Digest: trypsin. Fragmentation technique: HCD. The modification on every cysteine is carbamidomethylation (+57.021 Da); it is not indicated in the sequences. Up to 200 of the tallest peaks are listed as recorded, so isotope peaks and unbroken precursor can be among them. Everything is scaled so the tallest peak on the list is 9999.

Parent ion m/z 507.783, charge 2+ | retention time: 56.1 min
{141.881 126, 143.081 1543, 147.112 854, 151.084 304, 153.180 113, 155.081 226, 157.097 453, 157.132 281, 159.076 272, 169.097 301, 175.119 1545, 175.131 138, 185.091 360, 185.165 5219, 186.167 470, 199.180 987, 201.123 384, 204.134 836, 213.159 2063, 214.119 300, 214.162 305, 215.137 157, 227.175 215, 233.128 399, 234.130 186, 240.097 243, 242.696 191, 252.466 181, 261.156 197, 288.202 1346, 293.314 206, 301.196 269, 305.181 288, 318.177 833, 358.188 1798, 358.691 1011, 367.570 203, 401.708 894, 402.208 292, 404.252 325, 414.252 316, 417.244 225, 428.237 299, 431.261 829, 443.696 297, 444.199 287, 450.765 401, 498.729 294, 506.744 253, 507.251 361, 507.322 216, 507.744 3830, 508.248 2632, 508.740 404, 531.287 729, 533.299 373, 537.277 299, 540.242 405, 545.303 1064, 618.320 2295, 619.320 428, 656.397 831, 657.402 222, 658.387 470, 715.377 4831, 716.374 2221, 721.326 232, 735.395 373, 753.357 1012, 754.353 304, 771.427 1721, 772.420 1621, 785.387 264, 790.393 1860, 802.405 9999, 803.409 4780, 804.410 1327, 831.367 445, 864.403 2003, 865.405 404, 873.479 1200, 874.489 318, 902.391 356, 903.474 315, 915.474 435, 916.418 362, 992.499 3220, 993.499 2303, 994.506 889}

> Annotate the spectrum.
y1 at 175.119 | y2 at 288.202 | y3 at 417.244 | y4 at 531.287 | y5 at 618.320 | y6 at 715.377 | y6^2 at 358.188 | y7 at 802.405 | y7^2 at 401.708 | b2 at 213.159 | y7-NH3 at 785.387 | a2 at 185.165 | internal SP-CO at 157.097 | internal SP at 185.091 | internal IS at 201.123 | a2 13C at 186.167 | b2 13C at 214.162 | y6^2 13C at 358.691 | y7^2 13C at 402.208 | y5 13C at 619.320 | y7 13C at 803.409 | y7 13C2 at 804.410

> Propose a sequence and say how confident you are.
VISPSNEIR - 99%
Further peaks fit a co-eluting peptide: AAASGLNLGGGK/2 at m/z 508.28, with b2 at 143.081 | y1 at 147.112 | y2 at 204.134 | b3 at 214.119 | y3 at 261.156 | y4 at 318.177 | y5 at 431.261 | y6 at 545.303 | y7 at 658.387 | y10 at 873.479